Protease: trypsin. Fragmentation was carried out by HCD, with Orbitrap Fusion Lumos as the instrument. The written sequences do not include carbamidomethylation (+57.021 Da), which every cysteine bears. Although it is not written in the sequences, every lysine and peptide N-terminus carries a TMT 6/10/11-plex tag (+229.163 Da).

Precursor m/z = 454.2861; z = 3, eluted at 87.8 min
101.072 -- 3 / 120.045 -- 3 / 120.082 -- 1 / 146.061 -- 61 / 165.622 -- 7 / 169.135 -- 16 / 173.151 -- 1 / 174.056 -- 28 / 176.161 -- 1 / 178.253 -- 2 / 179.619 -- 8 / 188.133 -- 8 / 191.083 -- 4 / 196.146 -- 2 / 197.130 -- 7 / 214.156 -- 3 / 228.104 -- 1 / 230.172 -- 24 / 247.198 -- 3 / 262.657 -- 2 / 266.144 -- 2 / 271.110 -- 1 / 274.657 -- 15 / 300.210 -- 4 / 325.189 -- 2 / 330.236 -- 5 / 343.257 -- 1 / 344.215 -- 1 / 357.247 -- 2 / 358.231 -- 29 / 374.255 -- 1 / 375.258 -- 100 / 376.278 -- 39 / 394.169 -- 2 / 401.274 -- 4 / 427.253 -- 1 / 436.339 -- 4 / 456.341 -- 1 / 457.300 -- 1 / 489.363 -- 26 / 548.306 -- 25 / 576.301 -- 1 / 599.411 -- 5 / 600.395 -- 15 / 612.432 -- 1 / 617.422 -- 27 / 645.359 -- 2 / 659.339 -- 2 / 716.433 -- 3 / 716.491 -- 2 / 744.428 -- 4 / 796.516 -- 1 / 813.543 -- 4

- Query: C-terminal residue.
  Residue: lysine (K).

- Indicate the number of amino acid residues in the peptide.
  Length: 7 residues.

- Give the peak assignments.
  m/z 376.278: y(1)
m/z 358.231: b(1)
m/z 617.422: y(3)
m/z 489.363: y(2)
m/z 548.306: b(2)
m/z 230.172: cleaved tag
m/z 600.395: y(3)-NH3
m/z 330.236: a(1)
m/z 599.411: y(3)-H2O
m/z 744.428: b(4)
m/z 813.543: y(5)
m/z 716.433: a(4)
m/z 101.072: imm. Q
m/z 645.359: b(3)
m/z 716.491: y(4)
m/z 325.189: internal PVQ
m/z 796.516: y(5)-NH3

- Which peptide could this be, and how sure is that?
  - QW[Trp->Kynurenin]PVQIK (0.90)

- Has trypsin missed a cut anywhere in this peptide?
  No.

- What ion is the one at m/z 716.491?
  m/z 716.491 is identified as y(4), representing the last 4 residues (VQIK), charge 1+.